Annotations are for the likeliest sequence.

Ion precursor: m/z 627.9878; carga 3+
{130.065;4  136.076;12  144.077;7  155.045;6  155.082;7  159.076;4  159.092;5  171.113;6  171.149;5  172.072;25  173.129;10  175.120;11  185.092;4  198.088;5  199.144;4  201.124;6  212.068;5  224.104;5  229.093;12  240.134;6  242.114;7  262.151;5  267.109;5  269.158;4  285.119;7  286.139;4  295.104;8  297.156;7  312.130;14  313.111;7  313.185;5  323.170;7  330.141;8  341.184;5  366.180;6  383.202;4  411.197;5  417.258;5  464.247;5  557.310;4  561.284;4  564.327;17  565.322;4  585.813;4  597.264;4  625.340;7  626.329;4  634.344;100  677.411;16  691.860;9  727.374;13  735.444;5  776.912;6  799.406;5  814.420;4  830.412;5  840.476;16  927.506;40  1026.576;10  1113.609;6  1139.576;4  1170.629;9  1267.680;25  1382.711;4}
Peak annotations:
136.076 imm Y
144.077 a2
155.045 b2-NH3
155.082 internal PG
159.076 internal GT
171.113 internal VA
172.072 b2
173.129 internal TV-CO
201.124 internal TV
212.068 b3-NH3
224.104 internal PGS-H2O
229.093 b3
242.114 internal PGS
286.139 internal VAD
312.130 b4-H2O
313.111 b4-NH3
330.141 b4
341.184 internal PGSV
411.197 b5-H2O
417.258 y3
557.310 y9^2
564.327 y4
585.813 y10^2
597.264 b7-H2O
625.340 y11-H2O^2
634.344 y11^2
677.411 y5
691.860 y12^2
727.374 y13^2
776.912 y14^2
840.476 y6
927.506 y7
1026.576 y8
1113.609 y9
1170.629 y10
1267.680 y11
1382.711 y12
Plausible peptides: {"NGGTVADPGSVSYLFNRK": 0.99}
Modifications: none
Mass error: +1.9 ppm
Share of listed intensity explained: 76%
From protein: Probable transcriptional regulatory protein FRAAL2138 (FRAAL2138, Q0RNU9)
Location: 121-138
Residues the ladder does not order: N1-G2, N16-K18

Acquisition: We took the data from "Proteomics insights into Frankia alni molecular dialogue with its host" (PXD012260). Sample species: Frankia alni ACN14a. Proteolytic enzyme: trypsin. The mass spectrometer was Q Exactive.